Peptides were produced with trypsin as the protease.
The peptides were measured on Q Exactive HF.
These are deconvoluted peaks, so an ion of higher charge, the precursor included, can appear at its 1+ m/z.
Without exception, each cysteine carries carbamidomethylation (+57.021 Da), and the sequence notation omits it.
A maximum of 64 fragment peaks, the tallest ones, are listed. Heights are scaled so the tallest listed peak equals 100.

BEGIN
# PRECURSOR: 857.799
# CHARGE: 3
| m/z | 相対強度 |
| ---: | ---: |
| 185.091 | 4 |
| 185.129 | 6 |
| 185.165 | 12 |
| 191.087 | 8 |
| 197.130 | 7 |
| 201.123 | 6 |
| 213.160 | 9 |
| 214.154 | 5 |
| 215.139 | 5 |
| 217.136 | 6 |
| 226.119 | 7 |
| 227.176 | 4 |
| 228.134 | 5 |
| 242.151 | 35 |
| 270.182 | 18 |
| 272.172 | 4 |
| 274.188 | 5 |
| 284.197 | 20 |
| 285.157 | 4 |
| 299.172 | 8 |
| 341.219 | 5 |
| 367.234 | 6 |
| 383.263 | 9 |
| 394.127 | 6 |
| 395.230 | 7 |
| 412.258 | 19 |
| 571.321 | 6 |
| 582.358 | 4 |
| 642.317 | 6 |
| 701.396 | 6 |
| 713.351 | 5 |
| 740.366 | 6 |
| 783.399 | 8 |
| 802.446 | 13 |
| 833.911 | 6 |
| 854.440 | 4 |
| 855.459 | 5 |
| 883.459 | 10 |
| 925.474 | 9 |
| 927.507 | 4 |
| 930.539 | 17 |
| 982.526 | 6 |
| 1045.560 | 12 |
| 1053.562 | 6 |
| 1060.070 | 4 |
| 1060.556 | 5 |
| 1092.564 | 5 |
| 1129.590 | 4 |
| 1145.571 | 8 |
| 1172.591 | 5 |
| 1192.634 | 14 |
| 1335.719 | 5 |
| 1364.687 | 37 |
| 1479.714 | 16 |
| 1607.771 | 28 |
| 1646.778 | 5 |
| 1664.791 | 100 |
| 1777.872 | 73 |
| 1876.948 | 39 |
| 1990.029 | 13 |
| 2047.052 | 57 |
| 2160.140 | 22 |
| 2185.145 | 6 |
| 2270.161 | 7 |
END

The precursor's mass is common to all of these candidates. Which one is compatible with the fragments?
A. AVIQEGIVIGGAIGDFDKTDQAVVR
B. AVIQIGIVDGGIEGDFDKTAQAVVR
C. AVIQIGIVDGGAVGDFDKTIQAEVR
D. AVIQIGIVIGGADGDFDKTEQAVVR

D
Series b and y, matched ions: 4 for A, 9 for B, 9 for C and 19 for D.

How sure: very strong
Peak labels: int(VI-CO) 185.165 | int(VI) 213.160 | int(IQ-CO) 214.154 | int(IGG) 228.134 | int(IQ) 242.151 | int(GIV) 270.182 | y2 274.188 | b3 284.197 | int(QIG) 299.172 | int(VIQ) 341.219 | int(IGIV) 383.263 | b4-NH3 395.230 | b4 412.258 | b6 582.358 | y6 701.396 | y13(2+) 740.366 | y7 802.446 | y8 930.539 | y9 1045.560 | y10 1192.634 | y12 1364.687 | y13 1479.714 | y15 1607.771 | y16-H2O 1646.778 | y16 1664.791 | y17 1777.872 | y18 1876.948 | y19 1990.029 | y20 2047.052 | y21 2160.140